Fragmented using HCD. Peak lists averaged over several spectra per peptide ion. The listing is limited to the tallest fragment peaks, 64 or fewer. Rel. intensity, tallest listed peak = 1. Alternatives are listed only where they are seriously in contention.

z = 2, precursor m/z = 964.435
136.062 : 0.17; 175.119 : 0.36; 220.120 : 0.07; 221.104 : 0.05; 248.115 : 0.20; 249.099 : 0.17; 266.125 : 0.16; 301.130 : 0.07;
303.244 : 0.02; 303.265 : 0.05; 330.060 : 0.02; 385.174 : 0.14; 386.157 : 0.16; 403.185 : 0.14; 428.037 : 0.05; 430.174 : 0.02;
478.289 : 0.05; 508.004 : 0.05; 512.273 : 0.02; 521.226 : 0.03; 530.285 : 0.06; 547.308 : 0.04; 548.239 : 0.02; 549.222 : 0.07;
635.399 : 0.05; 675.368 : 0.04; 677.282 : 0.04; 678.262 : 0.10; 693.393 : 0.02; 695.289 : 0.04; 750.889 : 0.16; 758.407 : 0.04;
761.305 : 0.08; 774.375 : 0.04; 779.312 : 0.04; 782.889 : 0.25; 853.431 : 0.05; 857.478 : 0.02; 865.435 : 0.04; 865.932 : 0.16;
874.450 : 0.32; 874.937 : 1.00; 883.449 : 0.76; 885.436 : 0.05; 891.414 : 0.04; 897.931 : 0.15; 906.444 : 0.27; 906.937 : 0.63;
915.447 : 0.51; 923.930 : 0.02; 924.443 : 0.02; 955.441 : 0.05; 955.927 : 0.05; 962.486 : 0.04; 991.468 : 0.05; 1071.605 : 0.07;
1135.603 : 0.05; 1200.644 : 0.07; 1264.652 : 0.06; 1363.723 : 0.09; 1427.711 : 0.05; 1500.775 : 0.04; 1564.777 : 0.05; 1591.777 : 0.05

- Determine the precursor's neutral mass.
  Neutral mass: 1926.855 Da; formula: (m/z − 1.00728) × 2.

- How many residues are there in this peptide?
  15 residues long.

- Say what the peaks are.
  175.119 = y1 +R, 478.289 = y3 +FR, 266.125 = b2 +QH, 403.185 = b3 +H, 695.289 = b5 +YE, 547.308 = y4-H3PO4, 675.368 = y6-H3PO4, 955.441 = y8-CH4SO, 1135.603 = y10-H3PO4, 1264.652 = y11-H3PO4, 1427.711 = y12-H3PO4, 1564.777 = y13-H3PO4, 782.889 = y13-H3PO4++, 248.115 = b2-H2O, 249.099 = b2-NH3, 385.174 = b3-H2O, 386.157 = b3-NH3, 548.239 = b4-H2O, 549.222 = b4-NH3, 677.282 = b5-H2O, 678.262 = b5-NH3, 779.312 = b6-NH3, 891.414 = b7-H2O, 991.468 = b8-NH3, 915.447 = precursor-H3PO4++, 955.927 = precursor-NH3++, 430.174 = internal HYE

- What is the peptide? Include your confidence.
  - QHHYETIVM(ox)GAS(ph)FRR - secure